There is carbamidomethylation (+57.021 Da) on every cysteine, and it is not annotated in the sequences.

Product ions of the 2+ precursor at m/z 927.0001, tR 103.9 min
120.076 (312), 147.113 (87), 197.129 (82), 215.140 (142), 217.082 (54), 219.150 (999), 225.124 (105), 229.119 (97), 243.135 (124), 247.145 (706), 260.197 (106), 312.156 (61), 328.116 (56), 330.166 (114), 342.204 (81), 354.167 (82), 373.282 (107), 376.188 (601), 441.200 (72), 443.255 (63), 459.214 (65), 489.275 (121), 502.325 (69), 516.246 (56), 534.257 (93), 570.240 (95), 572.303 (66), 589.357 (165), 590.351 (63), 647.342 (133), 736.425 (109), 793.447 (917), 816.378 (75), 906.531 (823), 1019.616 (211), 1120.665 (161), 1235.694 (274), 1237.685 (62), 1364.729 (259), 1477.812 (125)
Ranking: {"FVELEDTIIGFSELLK": 0.99}
Elemental formula: C87H137N17O27
Theoretical neutral mass: 1851.9870 Da
Precursor mass error: -0.7 ppm
Matched intensity: 85%
Bond coverage: 14 of 15
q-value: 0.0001
Protein's organism: Plasmodium falciparum
Observed mass: 1851.986 Da
Assignments:
120.076 312 ?
147.113 87 y1
197.129 82 internal-TI-H2O
215.140 142 internal-TI
217.082 54 internal-DT
219.150 999 a2
225.124 105 internal-EL-H2O
229.119 97 internal-VE
243.135 124 internal-EL
247.145 706 b2
260.197 106 y2
312.156 61 internal-DTI-H2O
328.116 56 ?
330.166 114 internal-DTI
342.204 81 internal-VEL
354.167 82 ?
373.282 107 y3
376.188 601 b3
441.200 72 ?
443.255 63 ?
459.214 65 ?
489.275 121 b4
502.325 69 y4
516.246 56 ?
534.257 93 ?
570.240 95 ?
572.303 66 ?
589.357 165 y5
590.351 63 ?
647.342 133 ?
736.425 109 y6
793.447 917 y7
816.378 75 b7-H2O
906.531 823 y8
1019.616 211 y9
1120.665 161 y10
1235.694 274 y11
1237.685 62 ?
1364.729 259 y12
1477.812 125 y13

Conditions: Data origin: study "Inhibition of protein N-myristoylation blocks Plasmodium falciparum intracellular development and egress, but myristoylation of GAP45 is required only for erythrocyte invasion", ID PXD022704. The sample under study is from Plasmodium falciparum 3D7. Recorded for this sample: strain: 3D7; material: schizont-stage parasites (saponin-lysed infected erythrocytes); treatment: vehicle (DMSO); time: 11 hours labelling, 34 to 45 hours post-invasion; medium: RPMI 1640 with Albumax II; extract: YnMyr-labelled proteins, neutravidin enriched. Proteins were proteolysed with trypsin. The experiment used Q Exactive as its mass spectrometer.